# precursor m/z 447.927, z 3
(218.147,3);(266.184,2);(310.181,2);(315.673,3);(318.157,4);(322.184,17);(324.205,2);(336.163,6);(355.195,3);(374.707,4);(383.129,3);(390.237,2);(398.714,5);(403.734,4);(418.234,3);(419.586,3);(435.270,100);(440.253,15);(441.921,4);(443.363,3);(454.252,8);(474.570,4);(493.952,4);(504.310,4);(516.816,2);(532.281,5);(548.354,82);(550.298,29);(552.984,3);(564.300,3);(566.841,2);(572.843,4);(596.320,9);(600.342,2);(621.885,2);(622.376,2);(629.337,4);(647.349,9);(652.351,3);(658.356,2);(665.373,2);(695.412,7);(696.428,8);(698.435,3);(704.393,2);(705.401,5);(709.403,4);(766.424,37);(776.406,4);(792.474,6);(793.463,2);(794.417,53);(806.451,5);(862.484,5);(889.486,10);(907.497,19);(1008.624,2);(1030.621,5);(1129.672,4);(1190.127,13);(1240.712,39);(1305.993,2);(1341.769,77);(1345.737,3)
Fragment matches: 322.184 -> y2 +FR, 435.270 -> y3 +L, 548.354 -> y4 +L, 695.412 -> y5 +F, 792.474 -> y6 +P, 1240.712 -> y9 +PHK[+86.0368], 336.163 -> b3 +TPH, 550.298 -> b4 +K[+86.0368], 647.349 -> b5 +P, 794.417 -> b6 +F, 907.497 -> b7 +L, 454.252 -> b7++, 318.157 -> b3-H2O, 532.281 -> b4-H2O, 629.337 -> b5-H2O, 776.406 -> b6-H2O, 889.486 -> b7-H2O, 766.424 -> a6, 441.921 -> parent-H2O+++, 1341.769 -> parent, 596.320 -> HK[+86.0368]PF internal, 806.451 -> PHK[+86.0368]PFL internal
Assignment: TPHK[+86.0368]PFLLFR [90%]
Theoretical neutral mass: 1340.7605 Da
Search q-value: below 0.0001
From protein: Long-chain fatty acid transport protein 2 (Slc27a2, O35488)
Taxon: Mus musculus
Order not shown by the fragments: P2-H3, F9-R10

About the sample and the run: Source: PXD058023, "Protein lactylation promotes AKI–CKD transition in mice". The material is from Mus musculus. Conditions of this sample: material: kidney. Proteins were cut into peptides with trypsin. These spectra were measured on timsTOF Pro. The software merged each recognised isotope cluster into one peak at charge 1.